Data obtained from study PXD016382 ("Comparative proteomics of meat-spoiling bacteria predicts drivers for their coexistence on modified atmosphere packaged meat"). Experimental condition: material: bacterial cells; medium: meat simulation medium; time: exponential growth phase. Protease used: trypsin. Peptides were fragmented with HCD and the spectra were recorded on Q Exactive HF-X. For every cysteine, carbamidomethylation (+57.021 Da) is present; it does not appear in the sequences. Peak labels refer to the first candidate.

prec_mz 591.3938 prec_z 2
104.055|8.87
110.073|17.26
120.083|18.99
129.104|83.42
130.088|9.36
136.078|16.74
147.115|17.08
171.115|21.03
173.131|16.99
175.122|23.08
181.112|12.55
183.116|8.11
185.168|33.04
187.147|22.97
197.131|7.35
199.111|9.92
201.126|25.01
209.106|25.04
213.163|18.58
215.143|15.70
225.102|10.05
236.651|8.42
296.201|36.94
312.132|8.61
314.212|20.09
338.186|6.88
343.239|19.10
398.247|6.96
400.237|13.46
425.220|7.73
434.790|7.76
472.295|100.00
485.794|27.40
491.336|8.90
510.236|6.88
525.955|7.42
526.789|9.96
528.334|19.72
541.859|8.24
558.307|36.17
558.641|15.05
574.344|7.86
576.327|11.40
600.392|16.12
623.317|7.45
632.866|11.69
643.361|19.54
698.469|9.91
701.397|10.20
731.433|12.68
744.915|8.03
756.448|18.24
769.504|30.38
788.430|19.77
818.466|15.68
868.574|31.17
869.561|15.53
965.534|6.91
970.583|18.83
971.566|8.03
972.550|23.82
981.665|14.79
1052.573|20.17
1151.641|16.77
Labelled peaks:
| m/z | ion |
|---|---|
| 129.104 | y1-H2O |
| 130.088 | y1-NH3 |
| 147.115 | y1 |
| 173.131 | a2 |
| 183.116 | b2-H2O |
| 201.126 | b2 |
| 296.201 | b3-H2O |
| 314.212 | b3 |
| 343.239 | y3 |
| 398.247 | internal-IVAN |
| 434.790 | y8²⁺ |
| 491.336 | y9²⁺ |
| 541.859 | y10²⁺ |
| 698.469 | y6 |
| 769.504 | y7 |
| 868.574 | y8 |
| 981.665 | y9 |
Proposed peptides: {"VTIVANLKPVK": "very high"}
Modifications: none
Calculated mass: 1180.7543 Da
Error: +15.8 ppm
Share of listed intensity explained: 31%
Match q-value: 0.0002
Organism: Brochothrix thermosphacta
Observed mass: 1180.773 Da
Probable second peptide in the scan: TPSSHIVSFSMKPVTR, 3+, precursor 591.99. Ions: y1 175.122, b2 199.111, y4 472.295, b5 510.236, y5 600.392, y6 731.433, y7 818.466, y8 965.534, y9 1052.573, y10 1151.641